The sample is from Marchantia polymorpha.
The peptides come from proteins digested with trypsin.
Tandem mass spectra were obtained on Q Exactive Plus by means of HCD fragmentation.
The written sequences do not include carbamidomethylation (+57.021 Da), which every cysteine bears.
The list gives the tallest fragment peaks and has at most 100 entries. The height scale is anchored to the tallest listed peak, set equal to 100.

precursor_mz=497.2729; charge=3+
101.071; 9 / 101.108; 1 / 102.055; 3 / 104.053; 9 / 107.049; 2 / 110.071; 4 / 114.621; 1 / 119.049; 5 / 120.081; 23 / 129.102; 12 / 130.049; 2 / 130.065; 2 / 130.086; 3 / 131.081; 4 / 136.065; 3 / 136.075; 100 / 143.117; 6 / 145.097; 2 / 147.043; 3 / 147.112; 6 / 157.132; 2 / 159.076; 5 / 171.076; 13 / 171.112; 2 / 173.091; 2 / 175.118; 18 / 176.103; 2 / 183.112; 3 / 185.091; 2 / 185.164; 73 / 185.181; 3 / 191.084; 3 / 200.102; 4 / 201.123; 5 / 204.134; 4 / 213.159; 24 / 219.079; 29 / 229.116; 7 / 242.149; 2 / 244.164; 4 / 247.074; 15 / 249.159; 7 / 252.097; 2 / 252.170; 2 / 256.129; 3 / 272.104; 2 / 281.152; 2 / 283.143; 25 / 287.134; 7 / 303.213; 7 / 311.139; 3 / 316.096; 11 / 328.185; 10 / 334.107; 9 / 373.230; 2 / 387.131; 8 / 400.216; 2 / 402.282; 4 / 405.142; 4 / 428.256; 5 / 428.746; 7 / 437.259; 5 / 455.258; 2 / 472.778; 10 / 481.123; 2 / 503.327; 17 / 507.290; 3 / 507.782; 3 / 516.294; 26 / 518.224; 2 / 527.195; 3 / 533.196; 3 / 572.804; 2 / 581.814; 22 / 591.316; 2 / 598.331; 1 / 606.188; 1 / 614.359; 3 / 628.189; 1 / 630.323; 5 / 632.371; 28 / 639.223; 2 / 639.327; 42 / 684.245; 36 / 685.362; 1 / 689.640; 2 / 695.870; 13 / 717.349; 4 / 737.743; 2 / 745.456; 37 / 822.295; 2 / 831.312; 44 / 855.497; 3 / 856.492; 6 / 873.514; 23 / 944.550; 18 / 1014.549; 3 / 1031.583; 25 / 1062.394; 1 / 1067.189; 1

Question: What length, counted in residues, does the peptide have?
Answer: A total of 13 residues.

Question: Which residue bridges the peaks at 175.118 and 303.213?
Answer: The residue mass of lysine (K) is 128.095, which matches the gap of 128.095.

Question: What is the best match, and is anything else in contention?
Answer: VLDMSAQLETVKR
Conf.: 0.99
Other possibilities: none in contention

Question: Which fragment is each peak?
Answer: imm Q = 101.071; imm K = 101.108; imm E = 102.055; imm M = 104.053; SA-CO internal = 131.081; SA internal = 159.076; y1 = 175.118; TV-H2O internal = 183.112; a2 = 185.164; MS-CO internal = 191.084; AQ internal = 200.102; TV internal = 201.123; b2 = 213.159; MS internal = 219.079; LD internal = 229.116; QL internal = 242.149; DM internal = 247.074; y4²⁺ = 252.170; SAQ internal = 287.134; y2 = 303.213; DMS-H2O internal = 316.096; b3 = 328.185; DMS internal = 334.107; y6²⁺ = 373.230; SAQL internal = 400.216; y3 = 402.282; DMSA internal = 405.142; y7-H2O²⁺ = 428.256; y7-NH3²⁺ = 428.746; y7²⁺ = 437.259; y8²⁺ = 472.778; y4 = 503.327; y9-H2O²⁺ = 507.290; y9-NH3²⁺ = 507.782; y9²⁺ = 516.294; y10-H2O²⁺ = 572.804; y10²⁺ = 581.814; y5-H2O = 614.359; y11-H2O²⁺ = 630.323; y5 = 632.371; y11²⁺ = 639.327; y12²⁺ = 695.870; y6 = 745.456; y7-H2O = 855.497; y7-NH3 = 856.492; y7 = 873.514; y8 = 944.550; y9-NH3 = 1014.549; y9 = 1031.583

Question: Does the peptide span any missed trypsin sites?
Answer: Missed cleavages: 1; C-terminal to K12.

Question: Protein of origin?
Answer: AMP-dependent synthetase/ligase domain-containing protein (AXG93_4689s1420, A0A176WMJ8), residues 335 to 347 (other genes whose proteins hold it: 1).

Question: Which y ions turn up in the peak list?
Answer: y1, y2, y3, y4, y5, y6, y7, y8, y9, y10, y11 and y12.